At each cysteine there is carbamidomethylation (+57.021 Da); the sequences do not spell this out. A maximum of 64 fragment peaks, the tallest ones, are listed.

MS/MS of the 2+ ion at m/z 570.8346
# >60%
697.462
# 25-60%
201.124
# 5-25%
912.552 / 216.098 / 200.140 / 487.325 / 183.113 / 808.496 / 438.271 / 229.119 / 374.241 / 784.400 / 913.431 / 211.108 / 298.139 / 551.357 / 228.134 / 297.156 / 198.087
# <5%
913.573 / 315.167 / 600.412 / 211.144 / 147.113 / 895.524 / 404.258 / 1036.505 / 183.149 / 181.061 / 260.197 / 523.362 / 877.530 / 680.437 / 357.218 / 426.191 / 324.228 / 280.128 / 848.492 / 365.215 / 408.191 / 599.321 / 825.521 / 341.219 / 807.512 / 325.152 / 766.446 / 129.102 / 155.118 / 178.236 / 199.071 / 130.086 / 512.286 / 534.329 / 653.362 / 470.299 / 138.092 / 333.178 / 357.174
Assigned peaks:
y1-H2O 129.102
y1-NH3 130.086
y1 147.113
int PI-CO 183.149
int SQ-H2O 198.087
int LN-CO 200.140
a2 201.124
b2-H2O 211.108
int PI 211.144
int SQ 216.098
int LN 228.134
b2 229.119
y2 260.197
int VSQ-H2O 297.156
b3-H2O 298.139
int VSQ 315.167
int PIL 324.228
int ILN 341.219
y3-NH3 357.218
y3 374.241
int PILN 438.271
y4-NH3 470.299
y4 487.325
int PILNI 551.357
y5 600.412
y6-NH3 680.437
y6 697.462
y7-NH3 808.496
y7 825.521
y8-NH3 895.524
y8 912.552
Leading candidate: EVSQPILNIK
Certainty: firm
Elemental formula: C51H89N13O16; Calculated monoisotopic mass: 1139.6550 Da; Share of listed intensity explained: 80%; Bond coverage: 8 of 9; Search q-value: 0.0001; Order taken from the database: E1-V2

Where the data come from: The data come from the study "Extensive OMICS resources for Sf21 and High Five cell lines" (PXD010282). Species listed for the study: Spodoptera frugiperda and Trichoplusia ni. Conditions of this sample: strain: High Five; material: cells; extract: tryptic peptides, high pH reversed-phase prefractionated; method: MaxQuant Andromeda peak list, HCD FTMS. The proteins underwent trypsin digestion. The peak lists were processed by MaxQuant, which moves fragments of known charge to their 1+ m/z.